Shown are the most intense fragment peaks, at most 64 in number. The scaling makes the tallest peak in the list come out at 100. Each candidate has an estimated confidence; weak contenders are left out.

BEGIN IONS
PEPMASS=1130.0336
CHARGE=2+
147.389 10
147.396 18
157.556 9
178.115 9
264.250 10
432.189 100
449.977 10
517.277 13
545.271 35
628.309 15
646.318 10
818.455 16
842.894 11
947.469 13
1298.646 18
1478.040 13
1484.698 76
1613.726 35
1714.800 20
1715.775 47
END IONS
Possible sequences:
1. M[Oxidation]LQKEEC[Carbamidomethyl]ATM[Oxidation]FRNQVVDK, 60%
Observed mass: 2258.053 Da
Peak annotations:
ion	m/z
b4	517.277
b5-H2O	628.309
b5	646.318
y12	1484.698
y13	1613.726

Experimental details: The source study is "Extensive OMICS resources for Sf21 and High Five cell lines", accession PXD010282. The study covers Spodoptera frugiperda and Trichoplusia ni. Experimental condition: strain: High Five; material: cells; extract: tryptic peptides, high pH reversed-phase prefractionated; method: MaxQuant Andromeda peak list, HCD FTMS. Proteins were digested with trypsin. Charge deconvolution was applied to those fragments whose charge was readable.